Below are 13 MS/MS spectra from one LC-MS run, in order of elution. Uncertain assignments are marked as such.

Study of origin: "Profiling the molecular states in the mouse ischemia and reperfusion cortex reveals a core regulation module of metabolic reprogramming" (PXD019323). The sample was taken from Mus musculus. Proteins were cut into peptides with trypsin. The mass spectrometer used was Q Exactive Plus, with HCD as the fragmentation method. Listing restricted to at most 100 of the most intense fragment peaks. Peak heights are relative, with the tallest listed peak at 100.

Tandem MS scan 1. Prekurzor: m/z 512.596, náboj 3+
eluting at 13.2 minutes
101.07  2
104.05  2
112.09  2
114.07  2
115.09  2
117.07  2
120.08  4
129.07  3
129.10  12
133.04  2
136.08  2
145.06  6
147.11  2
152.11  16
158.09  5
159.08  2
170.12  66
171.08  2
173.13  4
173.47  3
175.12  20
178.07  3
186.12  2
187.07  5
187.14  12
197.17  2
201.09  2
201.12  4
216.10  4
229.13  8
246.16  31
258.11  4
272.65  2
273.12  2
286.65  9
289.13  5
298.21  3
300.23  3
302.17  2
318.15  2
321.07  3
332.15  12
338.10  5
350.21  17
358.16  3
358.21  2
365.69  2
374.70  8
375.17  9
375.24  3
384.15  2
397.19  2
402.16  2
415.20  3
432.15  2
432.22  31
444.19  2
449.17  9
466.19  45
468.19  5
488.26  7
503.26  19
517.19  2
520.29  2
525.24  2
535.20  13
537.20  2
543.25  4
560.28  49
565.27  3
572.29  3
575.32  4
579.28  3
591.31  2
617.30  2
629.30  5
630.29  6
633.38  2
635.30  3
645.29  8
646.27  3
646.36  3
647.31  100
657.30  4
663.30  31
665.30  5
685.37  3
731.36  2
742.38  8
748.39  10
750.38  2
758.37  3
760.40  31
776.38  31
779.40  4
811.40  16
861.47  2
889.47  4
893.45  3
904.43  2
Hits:
1. KC[Carbamidomethyl]C[Carbamidomethyl]K[hydroxyisobutyryl]ILSGAGEAR [0.85]
2. K[hydroxyisobutyryl]C[Carbamidomethyl]C[Carbamidomethyl]KILSGAGEAR [0.05]
The doubt is over which residue is modified.
Molecular formula: C62H110N20O21S2
From protein: Plasma membrane calcium-transporting ATPase 2 (Atp2b2, Q9R0K7)
Residues whose order the peaks leave open: K1-C2, G10-E11
Matched peaks (first sequence): 175.12: y1, 246.16: y2, 432.22: y4, 503.26: y5, 560.28: y6, 647.31: y7, 760.40: y8, 289.13: b2, 449.17: b3, 663.30: b4, 332.15: b4^2+, 776.38: b5, 889.47: b6, 158.09: y1-NH3, 229.13: y2-NH3, 415.20: y4-NH3, 543.25: y6-NH3, 629.30: y7-H2O, 742.38: y8-H2O, 645.29: b4-H2O, 646.27: b4-NH3, 758.37: b5-H2O, 572.29: b10-H2O^2+, 635.30: a4, 748.39: a5, 861.47: a6, 101.07: GA-CO internal, 117.07: SG-CO internal, 129.07: GA internal, 145.06: SG internal, 159.08: GE-CO internal, 173.13: LS-CO internal, 187.07: GE internal, 201.09: EA internal, 201.12: LS internal, 216.10: SGA internal, 258.11: AGE internal, 273.12: SGAG internal, 321.07: C[Carbamidomethyl]C[Carbamidomethyl] internal, 375.17: C[Carbamidomethyl]K[hydroxyisobutyryl] internal, 488.26: C[Carbamidomethyl]K[hydroxyisobutyryl]I internal, 535.20: C[Carbamidomethyl]C[Carbamidomethyl]K[hydroxyisobutyryl] internal, 112.09: imm R-NH3, 133.04: imm C(cam)

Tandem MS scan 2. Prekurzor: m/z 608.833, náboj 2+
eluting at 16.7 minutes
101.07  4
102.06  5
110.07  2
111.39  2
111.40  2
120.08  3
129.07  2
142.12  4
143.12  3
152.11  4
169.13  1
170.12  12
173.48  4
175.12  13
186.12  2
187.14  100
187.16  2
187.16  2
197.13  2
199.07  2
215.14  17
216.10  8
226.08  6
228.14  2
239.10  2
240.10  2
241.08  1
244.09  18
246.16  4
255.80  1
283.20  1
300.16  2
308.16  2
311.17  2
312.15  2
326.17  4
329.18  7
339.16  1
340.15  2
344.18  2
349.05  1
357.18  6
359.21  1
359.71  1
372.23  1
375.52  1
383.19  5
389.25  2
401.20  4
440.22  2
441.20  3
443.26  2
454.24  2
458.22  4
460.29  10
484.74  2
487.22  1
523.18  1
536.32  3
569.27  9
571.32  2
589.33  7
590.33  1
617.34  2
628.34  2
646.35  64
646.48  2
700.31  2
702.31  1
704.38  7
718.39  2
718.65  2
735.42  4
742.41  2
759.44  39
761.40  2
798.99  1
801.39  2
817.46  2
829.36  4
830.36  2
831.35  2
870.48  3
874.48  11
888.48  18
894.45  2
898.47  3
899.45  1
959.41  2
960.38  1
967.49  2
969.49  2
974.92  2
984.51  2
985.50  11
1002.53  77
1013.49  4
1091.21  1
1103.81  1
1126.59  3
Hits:
1. TINELGEK[hydroxyisobutyryl]AR [0.90]
Molecular formula: C51H89N15O19
From protein: Dihydrolipoyllysine-residue succinyltransferase component of 2-oxoglutarate dehydrogenase complex, mitochondrial (Dlst, Q9D2G2)
Residues whose order the peaks leave open: T1-I2
Matched peaks: 175.12: y1, 246.16: y2, 460.29: y3, 589.33: y4, 646.35: y5, 759.44: y6, 888.48: y7, 1002.53: y8, 215.14: b2, 329.18: b3, 458.22: b4, 628.34: b6, 443.26: y3-NH3, 571.32: y4-H2O, 742.41: y6-NH3, 870.48: y7-H2O, 984.51: y8-H2O, 985.50: y8-NH3, 197.13: b2-H2O, 311.17: b3-H2O, 312.15: b3-NH3, 440.22: b4-H2O, 441.20: b4-NH3, 187.14: a2, 216.10: NE-CO internal, 226.08: NE-H2O internal, 228.14: IN internal, 244.09: NE internal, 300.16: ELG internal, 326.17: EK[hydroxyisobutyryl]-H2O internal, 344.18: EK[hydroxyisobutyryl] internal, 357.18: INE internal, 383.19: GEK[hydroxyisobutyryl]-H2O internal, 401.20: GEK[hydroxyisobutyryl] internal, 102.06: imm E

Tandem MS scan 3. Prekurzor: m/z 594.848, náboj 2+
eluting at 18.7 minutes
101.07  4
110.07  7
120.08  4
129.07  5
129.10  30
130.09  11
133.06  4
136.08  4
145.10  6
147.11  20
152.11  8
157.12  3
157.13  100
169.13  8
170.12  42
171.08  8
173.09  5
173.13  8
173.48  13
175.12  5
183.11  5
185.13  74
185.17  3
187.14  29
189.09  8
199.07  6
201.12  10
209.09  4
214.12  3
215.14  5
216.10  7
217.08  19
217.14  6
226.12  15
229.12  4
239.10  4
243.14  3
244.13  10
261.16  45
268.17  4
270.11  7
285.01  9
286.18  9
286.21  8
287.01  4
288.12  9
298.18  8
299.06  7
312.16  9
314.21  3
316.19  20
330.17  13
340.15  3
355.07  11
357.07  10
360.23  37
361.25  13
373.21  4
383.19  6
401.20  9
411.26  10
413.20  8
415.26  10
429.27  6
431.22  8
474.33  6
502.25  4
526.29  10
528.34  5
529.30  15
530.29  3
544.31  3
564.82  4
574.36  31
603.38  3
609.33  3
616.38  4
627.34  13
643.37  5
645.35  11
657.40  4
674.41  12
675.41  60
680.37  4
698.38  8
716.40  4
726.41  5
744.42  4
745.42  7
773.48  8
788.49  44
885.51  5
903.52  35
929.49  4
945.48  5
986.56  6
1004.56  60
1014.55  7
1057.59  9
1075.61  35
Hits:
1. LATDLTK[hydroxyisobutyryl]VNK [0.90]
Molecular formula: C52H93N13O18
From protein: Albumin (Alb, P07724)
Residues whose order the peaks leave open: none
Matched peaks: 147.11: y1, 261.16: y2, 360.23: y3, 574.36: y4, 675.41: y5, 788.49: y6, 903.52: y7, 1004.56: y8, 1075.61: y9, 185.13: b2, 286.18: b3, 401.20: b4, 129.10: y1-H2O, 130.09: y1-NH3, 244.13: y2-NH3, 657.40: y5-H2O, 885.51: y7-H2O, 986.56: y8-H2O, 1057.59: y9-H2O, 529.30: y9-H2O^2+, 268.17: b3-H2O, 383.19: b4-H2O, 157.13: a2, 373.21: a4, 145.10: AT-CO internal, 173.09: AT internal, 187.14: LT-CO internal, 189.09: TD-CO internal, 199.07: TD-H2O internal, 201.12: DL-CO internal, 214.12: VN internal, 215.14: LT internal, 217.08: TD internal, 229.12: DL internal, 270.11: ATD-H2O internal, 286.21: K[hydroxyisobutyryl]V-CO internal, 288.12: ATD internal, 298.18: TK[hydroxyisobutyryl]-H2O internal, 312.16: TDL-H2O internal, 314.21: K[hydroxyisobutyryl]V internal, 316.19: TK[hydroxyisobutyryl] internal, 330.17: TDL internal, 415.26: TK[hydroxyisobutyryl]V internal, 431.22: TDLT internal, 528.34: LTK[hydroxyisobutyryl]V internal

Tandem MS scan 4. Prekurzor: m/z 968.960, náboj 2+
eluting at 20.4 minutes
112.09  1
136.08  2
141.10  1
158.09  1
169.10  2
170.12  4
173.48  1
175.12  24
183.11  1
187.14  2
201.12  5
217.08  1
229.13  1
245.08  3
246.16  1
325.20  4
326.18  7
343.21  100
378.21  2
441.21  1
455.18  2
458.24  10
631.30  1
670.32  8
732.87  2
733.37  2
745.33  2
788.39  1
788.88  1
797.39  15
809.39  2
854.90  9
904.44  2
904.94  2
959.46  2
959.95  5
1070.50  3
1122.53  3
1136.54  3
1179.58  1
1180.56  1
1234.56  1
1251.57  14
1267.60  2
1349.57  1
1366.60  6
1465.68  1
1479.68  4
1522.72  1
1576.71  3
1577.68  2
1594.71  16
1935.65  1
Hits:
1. EVDEYK[hydroxyisobutyryl]NFRPDDPAR [0.90]
Molecular formula: C84H125N23O30
From protein: Dynamin-1 (Dnm1, P39053)
Residues whose order the peaks leave open: Y5-R9, P10-D11
Matched peaks: 175.12: y1, 246.16: y2, 343.21: y3, 458.24: y4, 670.32: y6, 732.87: y11^2+, 797.39: y12^2+, 854.90: y13^2+, 904.44: y14^2+, 1267.60: b9, 1479.68: b11, 1594.71: b12, 158.09: y1-NH3, 229.13: y2-NH3, 325.20: y3-H2O, 326.18: y3-NH3, 441.21: y4-NH3, 809.39: y7-NH3, 1070.50: y9-NH3, 788.39: y12-H2O^2+, 788.88: y12-NH3^2+, 455.18: b4-H2O, 1577.68: b12-NH3, 201.12: a2, 959.95: precursor-H2O^2+, 141.10: PA-CO internal, 169.10: PA internal, 217.08: DE-CO internal, 245.08: DE internal, 378.21: YK[hydroxyisobutyryl] internal, 112.09: imm R-NH3, 136.08: imm Y, 904.94: y14^2+ isotope

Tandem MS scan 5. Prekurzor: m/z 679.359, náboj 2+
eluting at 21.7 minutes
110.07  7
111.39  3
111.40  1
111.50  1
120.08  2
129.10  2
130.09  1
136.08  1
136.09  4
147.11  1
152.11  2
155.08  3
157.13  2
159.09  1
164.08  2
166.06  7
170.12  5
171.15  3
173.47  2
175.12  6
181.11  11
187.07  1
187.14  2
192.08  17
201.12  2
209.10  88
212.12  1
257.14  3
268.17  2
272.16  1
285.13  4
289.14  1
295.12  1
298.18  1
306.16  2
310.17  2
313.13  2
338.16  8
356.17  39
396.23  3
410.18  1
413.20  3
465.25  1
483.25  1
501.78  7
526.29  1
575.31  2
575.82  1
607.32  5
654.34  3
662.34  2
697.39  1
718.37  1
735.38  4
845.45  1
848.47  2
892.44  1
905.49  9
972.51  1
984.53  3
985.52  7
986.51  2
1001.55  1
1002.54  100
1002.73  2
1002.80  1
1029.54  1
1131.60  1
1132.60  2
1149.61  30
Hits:
1. AHFPGLQSK[hydroxyisobutyryl]MR [0.90]
Molecular formula: C60H96N18O16S
From protein: SRC kinase signaling inhibitor 1 (Srcin1, Q9QWI6)
Residues whose order the peaks leave open: A1-H2, S8-K9
Matched peaks: 175.12: y1, 306.16: y2, 607.32: y4, 735.38: y5, 848.47: y6, 905.49: y7, 1002.54: y8, 501.78: y8^2+, 1149.61: y9, 575.31: y9^2+, 209.10: b2, 356.17: b3, 289.14: y2-NH3, 984.53: y8-H2O, 985.52: y8-NH3, 1131.60: y9-H2O, 338.16: b3-H2O, 181.11: a2, 155.08: PG internal, 257.14: HF-CO internal, 268.17: PGL internal, 285.13: HF internal, 396.23: PGLQ internal, 697.39: PGLQSK[hydroxyisobutyryl] internal, 110.07: imm H, 120.08: imm F

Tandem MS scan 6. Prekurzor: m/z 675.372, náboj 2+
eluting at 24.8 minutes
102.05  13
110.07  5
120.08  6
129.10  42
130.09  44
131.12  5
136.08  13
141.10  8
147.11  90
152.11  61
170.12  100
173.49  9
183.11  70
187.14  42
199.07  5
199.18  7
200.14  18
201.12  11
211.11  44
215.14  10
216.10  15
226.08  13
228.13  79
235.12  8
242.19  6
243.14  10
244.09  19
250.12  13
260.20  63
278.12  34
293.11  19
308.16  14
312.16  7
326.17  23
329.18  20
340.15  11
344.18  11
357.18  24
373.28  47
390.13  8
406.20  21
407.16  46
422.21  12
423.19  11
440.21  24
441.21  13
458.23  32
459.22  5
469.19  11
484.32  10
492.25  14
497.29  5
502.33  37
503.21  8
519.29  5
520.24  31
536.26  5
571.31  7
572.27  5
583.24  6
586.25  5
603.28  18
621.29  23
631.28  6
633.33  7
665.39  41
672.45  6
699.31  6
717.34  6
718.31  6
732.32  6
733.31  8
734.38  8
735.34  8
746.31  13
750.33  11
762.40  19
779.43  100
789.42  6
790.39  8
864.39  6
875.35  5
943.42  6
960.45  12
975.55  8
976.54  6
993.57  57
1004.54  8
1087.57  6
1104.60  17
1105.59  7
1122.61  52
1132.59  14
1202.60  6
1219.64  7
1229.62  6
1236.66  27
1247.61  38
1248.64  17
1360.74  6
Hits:
1. LNEK[hydroxyisobutyryl]NYELLK [0.90]
Molecular formula: C61H100N14O20
From protein: V-type proton ATPase subunit H (Atp6v1h, Q8BVE3)
Residues whose order the peaks leave open: none
Matched peaks: 147.11: y1, 260.20: y2, 373.28: y3, 502.33: y4, 665.39: y5, 779.43: y6, 993.57: y7, 497.29: y7^2+, 1122.61: y8, 1236.66: y9, 228.13: b2, 357.18: b3, 571.31: b4, 129.10: y1-H2O, 130.09: y1-NH3, 242.19: y2-H2O, 484.32: y4-H2O, 762.40: y6-NH3, 975.55: y7-H2O, 976.54: y7-NH3, 1104.60: y8-H2O, 211.11: b2-NH3, 340.15: b3-NH3, 200.14: a2, 329.18: a3, 215.14: EL-CO internal, 216.10: NE-CO internal, 226.08: NE-H2O internal, 243.14: EL internal, 244.09: NE internal, 250.12: NY-CO internal, 278.12: NY internal, 293.11: YE internal, 326.17: EK[hydroxyisobutyryl]-H2O internal, 344.18: EK[hydroxyisobutyryl] internal, 406.20: YEL internal, 407.16: NYE internal, 440.21: NEK[hydroxyisobutyryl]-H2O internal, 458.23: NEK[hydroxyisobutyryl] internal, 492.25: K[hydroxyisobutyryl]NY internal, 519.29: YELL internal, 520.24: NYEL internal, 572.27: NEK[hydroxyisobutyryl]N internal, 621.29: EK[hydroxyisobutyryl]NY internal, 102.05: imm E, 136.08: imm Y

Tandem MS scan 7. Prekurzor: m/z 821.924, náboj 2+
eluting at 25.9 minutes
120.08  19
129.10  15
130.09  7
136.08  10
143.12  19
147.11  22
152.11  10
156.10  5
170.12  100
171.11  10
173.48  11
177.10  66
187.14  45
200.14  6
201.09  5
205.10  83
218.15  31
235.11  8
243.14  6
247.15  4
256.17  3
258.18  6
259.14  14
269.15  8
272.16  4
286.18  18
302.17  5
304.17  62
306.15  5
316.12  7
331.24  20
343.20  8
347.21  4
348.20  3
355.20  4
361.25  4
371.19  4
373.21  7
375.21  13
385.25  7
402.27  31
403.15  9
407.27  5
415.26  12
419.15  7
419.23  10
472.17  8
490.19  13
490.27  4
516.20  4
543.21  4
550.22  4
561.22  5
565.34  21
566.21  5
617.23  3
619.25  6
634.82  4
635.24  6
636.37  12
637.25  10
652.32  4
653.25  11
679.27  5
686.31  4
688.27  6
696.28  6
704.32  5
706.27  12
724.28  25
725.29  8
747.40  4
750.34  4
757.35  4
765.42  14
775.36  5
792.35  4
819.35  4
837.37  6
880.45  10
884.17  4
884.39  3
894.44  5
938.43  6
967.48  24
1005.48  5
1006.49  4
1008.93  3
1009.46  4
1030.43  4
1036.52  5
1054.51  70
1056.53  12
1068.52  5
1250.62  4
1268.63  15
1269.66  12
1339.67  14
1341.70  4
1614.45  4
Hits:
1. GFVAK[hydroxyisobutyryl]SSDEAYAIAK [0.90]
Molecular formula: C74H115N17O25
From protein: Succinate--CoA ligase [ADP-forming] subunit beta, mitochondrial (Sucla2, Q9Z2I9)
Residues whose order the peaks leave open: G1-F2
Matched peaks: 147.11: y1, 218.15: y2, 331.24: y3, 402.27: y4, 565.34: y5, 636.37: y6, 765.42: y7, 880.45: y8, 967.48: y9, 1054.51: y10, 1268.63: y11, 634.82: y11^2+, 1339.67: y12, 205.10: b2, 304.17: b3, 375.21: b4, 129.10: y1-H2O, 130.09: y1-NH3, 200.14: y2-H2O, 385.25: y4-NH3, 747.40: y7-H2O, 1250.62: y11-H2O, 177.10: a2, 347.21: a4, 143.12: VA-CO internal, 171.11: VA internal, 201.09: EA internal, 235.11: AY internal, 247.15: FV internal, 256.17: AIA internal, 258.18: AK[hydroxyisobutyryl]-CO internal, 286.18: AK[hydroxyisobutyryl] internal, 302.17: K[hydroxyisobutyryl]S internal, 306.15: AYA internal, 316.12: DEA internal, 355.20: AK[hydroxyisobutyryl]S-H2O internal, 373.21: AK[hydroxyisobutyryl]S internal, 403.15: SDEA internal, 419.15: SSDE internal, 419.23: AYAI internal, 120.08: imm F, 136.08: imm Y

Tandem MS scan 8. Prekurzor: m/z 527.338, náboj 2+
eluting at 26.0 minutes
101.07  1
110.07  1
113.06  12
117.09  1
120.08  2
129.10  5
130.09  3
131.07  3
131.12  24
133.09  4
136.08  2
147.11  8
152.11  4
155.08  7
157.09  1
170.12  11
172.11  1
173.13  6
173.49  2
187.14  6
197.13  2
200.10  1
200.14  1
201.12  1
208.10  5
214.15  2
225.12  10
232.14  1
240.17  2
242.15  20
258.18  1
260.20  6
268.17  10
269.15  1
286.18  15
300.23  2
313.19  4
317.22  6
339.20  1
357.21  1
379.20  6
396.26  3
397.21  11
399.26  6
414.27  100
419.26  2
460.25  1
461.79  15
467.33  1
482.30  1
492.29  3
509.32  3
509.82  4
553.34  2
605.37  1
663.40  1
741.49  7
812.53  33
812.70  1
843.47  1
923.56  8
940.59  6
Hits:
1. IQAK[hydroxyisobutyryl]IPGLK [0.90]
Molecular formula: C49H88N12O13
From protein: Reticulon-4 (Rtn4, Q99P72)
Residues whose order the peaks leave open: K4-I5
Matched peaks: 147.11: y1, 260.20: y2, 317.22: y3, 414.27: y4, 741.49: y6, 812.53: y7, 940.59: y8, 242.15: b2, 313.19: b3, 129.10: y1-H2O, 130.09: y1-NH3, 396.26: y4-H2O, 923.56: y8-NH3, 225.12: b2-NH3, 214.15: a2, 155.08: PG internal, 172.11: QA-CO internal, 200.10: QA internal, 258.18: AK[hydroxyisobutyryl]-CO internal, 268.17: IPG internal, 286.18: AK[hydroxyisobutyryl] internal, 399.26: AK[hydroxyisobutyryl]I internal, 482.30: K[hydroxyisobutyryl]IPG internal, 101.07: imm Q

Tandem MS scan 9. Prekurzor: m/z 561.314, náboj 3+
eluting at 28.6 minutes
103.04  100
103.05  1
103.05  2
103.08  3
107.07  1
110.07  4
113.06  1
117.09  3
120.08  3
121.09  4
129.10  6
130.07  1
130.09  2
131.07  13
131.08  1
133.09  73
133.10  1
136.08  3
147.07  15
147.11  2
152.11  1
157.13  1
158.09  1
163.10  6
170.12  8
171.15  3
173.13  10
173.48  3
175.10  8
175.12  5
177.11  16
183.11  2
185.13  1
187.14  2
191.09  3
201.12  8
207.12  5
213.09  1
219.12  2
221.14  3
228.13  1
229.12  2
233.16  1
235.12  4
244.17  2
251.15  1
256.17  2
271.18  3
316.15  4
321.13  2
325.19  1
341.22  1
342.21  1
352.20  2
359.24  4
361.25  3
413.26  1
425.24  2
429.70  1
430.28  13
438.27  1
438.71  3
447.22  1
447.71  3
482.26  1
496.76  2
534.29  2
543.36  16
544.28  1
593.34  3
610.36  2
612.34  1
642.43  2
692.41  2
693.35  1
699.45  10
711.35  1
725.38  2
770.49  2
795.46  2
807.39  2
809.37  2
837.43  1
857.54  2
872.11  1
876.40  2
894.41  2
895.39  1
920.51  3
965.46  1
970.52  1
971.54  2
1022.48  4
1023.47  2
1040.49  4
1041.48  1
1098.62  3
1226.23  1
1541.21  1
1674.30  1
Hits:
1. EVK[hydroxyisobutyryl]HMNSAGVLAALR [0.90]
Molecular formula: C72H124N22O22S
From protein: 3'(2'),5'-bisphosphate nucleotidase 1 (Bpnt1, Q9Z0S1)
Residues whose order the peaks leave open: E1-V2, K3-M5, N6-S7, A13-L14
Matched peaks: 175.12: y1, 359.24: y3, 430.28: y4, 543.36: y5, 642.43: y6, 699.45: y7, 770.49: y8, 229.12: b2, 711.35: b5, 1040.49: b9, 158.09: y1-NH3, 271.18: y2-NH3, 342.21: y3-NH3, 413.26: y4-NH3, 425.24: b3-H2O, 693.35: b5-H2O, 807.39: b6-H2O, 894.41: b7-H2O, 895.39: b7-NH3, 447.71: b7-H2O^2+, 965.46: b8-H2O, 1022.48: b9-H2O, 1023.47: b9-NH3, 201.12: a2, 228.13: AGV internal, 256.17: LAA internal, 341.22: AGVL internal, 110.07: imm H

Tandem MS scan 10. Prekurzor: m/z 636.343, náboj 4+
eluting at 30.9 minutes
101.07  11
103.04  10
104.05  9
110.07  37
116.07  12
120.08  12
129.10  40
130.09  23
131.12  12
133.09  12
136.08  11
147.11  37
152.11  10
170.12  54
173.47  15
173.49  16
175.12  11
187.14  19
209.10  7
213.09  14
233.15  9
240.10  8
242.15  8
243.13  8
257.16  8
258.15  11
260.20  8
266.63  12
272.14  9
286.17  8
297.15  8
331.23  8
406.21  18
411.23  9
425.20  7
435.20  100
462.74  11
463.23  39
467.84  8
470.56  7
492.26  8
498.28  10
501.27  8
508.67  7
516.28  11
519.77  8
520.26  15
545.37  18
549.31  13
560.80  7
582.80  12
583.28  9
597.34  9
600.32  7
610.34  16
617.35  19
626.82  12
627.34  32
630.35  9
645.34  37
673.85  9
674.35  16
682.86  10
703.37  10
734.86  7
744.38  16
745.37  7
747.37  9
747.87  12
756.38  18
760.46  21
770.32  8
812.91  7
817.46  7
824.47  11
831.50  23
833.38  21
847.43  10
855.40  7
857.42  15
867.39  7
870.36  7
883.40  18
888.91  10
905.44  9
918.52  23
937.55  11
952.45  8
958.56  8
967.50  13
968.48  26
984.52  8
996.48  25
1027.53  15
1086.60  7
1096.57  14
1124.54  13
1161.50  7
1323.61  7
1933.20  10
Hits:
1. RDYPLPDVAHVTM[Oxidation]LSASQK[hydroxyisobutyryl]ALK [0.90]
Molecular formula: C112H184N30O35S
From protein: Cytochrome c oxidase subunit 4 isoform 1, mitochondrial (Cox4i1, P19783)
Residues whose order the peaks leave open: R1-D2, P6-D7, V8-A9, V11-T12, S17-Q18
Matched peaks: 147.11: y1, 260.20: y2, 331.23: y3, 545.37: y4, 760.46: y6, 831.50: y7, 918.52: y8, 703.37: y19^3+, 272.14: b2, 435.20: b3, 266.63: b4^2+, 645.34: b5, 857.42: b7, 1027.53: b9, 582.80: b10^2+, 682.86: b12^2+, 756.38: b13^2+, 812.91: b14^2+, 129.10: y1-H2O, 130.09: y1-NH3, 673.85: b12-H2O^2+, 674.35: b12-NH3^2+, 747.37: b13-H2O^2+, 747.87: b13-NH3^2+, 847.43: b15-H2O^2+, 501.27: ASQK[hydroxyisobutyryl] internal, 101.07: imm Q, 104.05: imm M, 110.07: imm H, 136.08: imm Y

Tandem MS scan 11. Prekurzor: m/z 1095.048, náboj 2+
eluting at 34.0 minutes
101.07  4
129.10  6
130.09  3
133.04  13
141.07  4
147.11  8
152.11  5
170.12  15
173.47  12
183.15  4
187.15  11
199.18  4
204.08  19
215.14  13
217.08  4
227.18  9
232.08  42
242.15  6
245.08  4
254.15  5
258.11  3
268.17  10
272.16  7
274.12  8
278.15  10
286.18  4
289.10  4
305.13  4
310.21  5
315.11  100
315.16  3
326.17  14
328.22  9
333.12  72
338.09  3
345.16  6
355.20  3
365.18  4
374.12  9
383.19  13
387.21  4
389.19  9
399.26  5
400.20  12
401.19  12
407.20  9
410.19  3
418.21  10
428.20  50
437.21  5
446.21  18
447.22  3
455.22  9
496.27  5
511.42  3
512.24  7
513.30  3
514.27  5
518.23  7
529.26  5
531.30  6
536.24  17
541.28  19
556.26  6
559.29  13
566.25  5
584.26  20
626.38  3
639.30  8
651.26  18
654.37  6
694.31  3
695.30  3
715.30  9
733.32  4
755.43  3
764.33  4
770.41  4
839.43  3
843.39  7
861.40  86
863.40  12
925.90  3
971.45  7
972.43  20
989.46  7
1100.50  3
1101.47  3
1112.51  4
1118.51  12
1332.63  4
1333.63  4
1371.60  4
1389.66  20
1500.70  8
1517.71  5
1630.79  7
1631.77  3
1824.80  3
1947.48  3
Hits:
1. C[Carbamidomethyl]ATILLQGK[hydroxyisobutyryl]EQPLDEEMK [0.90]
Molecular formula: C93H157N23O33S2
From protein: Sodium/potassium-transporting ATPase subunit alpha-3 (Atp1a3, Q6PIC6)
Residues whose order the peaks leave open: C1-A2, P12-L13
Matched peaks: 147.11: y1, 278.15: y2, 407.20: y3, 536.24: y4, 651.26: y5, 861.40: y7, 989.46: y8, 1118.51: y9, 1332.63: y10, 1389.66: y11, 1517.71: y12, 1630.79: y13, 232.08: b2, 333.12: b3, 446.21: b4, 559.29: b5, 129.10: y1-H2O, 130.09: y1-NH3, 389.19: y3-H2O, 518.23: y4-H2O, 843.39: y7-H2O, 971.45: y8-H2O, 972.43: y8-NH3, 1100.50: y9-H2O, 1101.47: y9-NH3, 1500.70: y12-NH3, 315.11: b3-H2O, 428.20: b4-H2O, 541.28: b5-H2O, 654.37: b6-H2O, 839.43: b8-H2O, 133.04: a1, 204.08: a2, 305.13: a3, 418.21: a4, 531.30: a5, 187.15: TI-CO internal, 199.18: IL-CO internal, 215.14: TI internal, 217.08: DE-CO internal, 227.18: IL internal, 242.15: LQ internal, 245.08: DE internal, 258.11: EQ internal, 268.17: ATI-H2O internal, 272.16: GK[hydroxyisobutyryl] internal, 286.18: ATI internal, 310.21: TIL-H2O internal, 326.17: PLD internal, 328.22: TIL internal, 374.12: DEE internal, 399.26: ATIL internal, 455.22: PLDE internal, 529.26: QGK[hydroxyisobutyryl]E internal, 584.26: PLDEE internal, 715.30: PLDEEM internal, 101.07: imm Q, 1333.63: y10 isotope

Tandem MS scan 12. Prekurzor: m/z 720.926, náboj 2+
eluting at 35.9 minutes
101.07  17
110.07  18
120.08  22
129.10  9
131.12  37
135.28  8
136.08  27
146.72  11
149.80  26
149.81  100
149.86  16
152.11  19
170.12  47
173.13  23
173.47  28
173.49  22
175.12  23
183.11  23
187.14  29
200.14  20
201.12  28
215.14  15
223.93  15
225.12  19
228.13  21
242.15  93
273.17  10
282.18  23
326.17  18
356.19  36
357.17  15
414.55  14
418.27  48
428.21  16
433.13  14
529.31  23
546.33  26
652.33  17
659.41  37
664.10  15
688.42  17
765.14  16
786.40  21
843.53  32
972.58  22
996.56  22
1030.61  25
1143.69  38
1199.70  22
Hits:
1. IQNLEALLQK[hydroxyisobutyryl]GK [0.80]
2. IQNLEALLQKGK[hydroxyisobutyryl] [0.10]
The doubt is over which residue is modified.
From protein: Early endosome antigen 1 (Eea1, Q8BL66)
Matched peaks (first sequence): 418.27: y3, 546.33: y4, 659.41: y5, 843.53: y7, 972.58: y8, 1199.70: y10, 242.15: b2, 356.19: b3, 129.10: y1-H2O, 529.31: y4-NH3, 225.12: b2-NH3, 652.33: b6-NH3, 101.07: imm Q

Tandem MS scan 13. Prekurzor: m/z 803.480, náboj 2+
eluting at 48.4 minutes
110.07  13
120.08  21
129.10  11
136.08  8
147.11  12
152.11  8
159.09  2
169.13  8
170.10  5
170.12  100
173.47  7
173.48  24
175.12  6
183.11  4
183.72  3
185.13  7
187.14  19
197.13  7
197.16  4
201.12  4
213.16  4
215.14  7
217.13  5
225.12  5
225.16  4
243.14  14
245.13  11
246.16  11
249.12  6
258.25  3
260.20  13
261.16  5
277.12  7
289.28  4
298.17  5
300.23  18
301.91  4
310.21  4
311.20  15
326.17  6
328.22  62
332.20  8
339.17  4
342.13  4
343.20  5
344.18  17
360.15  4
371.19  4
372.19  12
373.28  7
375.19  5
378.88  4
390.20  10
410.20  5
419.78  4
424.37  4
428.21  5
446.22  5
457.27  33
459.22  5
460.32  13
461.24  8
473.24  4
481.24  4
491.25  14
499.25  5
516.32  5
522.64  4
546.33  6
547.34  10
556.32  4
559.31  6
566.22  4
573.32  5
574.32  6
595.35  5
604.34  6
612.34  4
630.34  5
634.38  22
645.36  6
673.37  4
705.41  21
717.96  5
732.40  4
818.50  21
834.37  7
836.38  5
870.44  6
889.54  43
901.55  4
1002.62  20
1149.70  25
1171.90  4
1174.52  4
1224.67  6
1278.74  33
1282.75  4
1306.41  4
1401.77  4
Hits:
1. LK[hydroxyisobutyryl]EFLALASSSLLK [0.90]
Molecular formula: C75H128N16O22
From protein: Nck-associated protein 1 (Nckap1, P28660)
Residues whose order the peaks leave open: L1-K2
Matched peaks: 147.11: y1, 260.20: y2, 373.28: y3, 460.32: y4, 547.34: y5, 634.38: y6, 705.41: y7, 818.50: y8, 889.54: y9, 1002.62: y10, 1149.70: y11, 1278.74: y12, 328.22: b2, 457.27: b3, 604.34: b4, 901.55: b7, 129.10: y1-H2O, 310.21: b2-H2O, 311.20: b2-NH3, 300.23: a2, 183.11: SL-H2O internal, 185.13: LA internal, 201.12: SL internal, 249.12: EF-CO internal, 261.16: FL internal, 277.12: EF internal, 326.17: K[hydroxyisobutyryl]E-H2O internal, 332.20: FLA internal, 344.18: K[hydroxyisobutyryl]E internal, 375.19: SSSL internal, 390.20: EFL internal, 461.24: EFLA internal, 473.24: K[hydroxyisobutyryl]EF-H2O internal, 491.25: K[hydroxyisobutyryl]EF internal, 120.08: imm F